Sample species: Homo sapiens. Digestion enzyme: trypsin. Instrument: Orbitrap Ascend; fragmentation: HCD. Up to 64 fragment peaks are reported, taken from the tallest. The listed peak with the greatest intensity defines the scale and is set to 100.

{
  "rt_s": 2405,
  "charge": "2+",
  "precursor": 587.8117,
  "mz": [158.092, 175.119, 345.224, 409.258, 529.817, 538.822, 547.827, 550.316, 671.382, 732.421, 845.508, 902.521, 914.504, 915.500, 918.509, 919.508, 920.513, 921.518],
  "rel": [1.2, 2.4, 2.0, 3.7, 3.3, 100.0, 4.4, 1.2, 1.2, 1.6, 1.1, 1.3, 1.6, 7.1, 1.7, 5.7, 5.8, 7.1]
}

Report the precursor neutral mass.
The expression (m/z − 1.00728) × 2 evaluates to 1173.609 Da.

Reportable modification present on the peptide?
Yes. Mods: a TMTpro tag on the N-terminus and phosphorylation on S5.

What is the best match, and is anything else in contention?
[TMTpro]-TGSIS[Phospho]LGR, probability 98%

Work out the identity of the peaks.
y1-NH3+ (158.092), y1+ (175.119), y3+ (345.224), precursor-H3PO4++ (538.822), b3+ (550.316), y7-H3PO4+ (671.382), b5-H3PO4+ (732.421), b6-H3PO4+ (845.508), b7-H3PO4+ (902.521)

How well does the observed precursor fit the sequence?
The m/z should be 587.8112 in theory, so the error is +0.8 ppm.

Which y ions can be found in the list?
y1 and y3.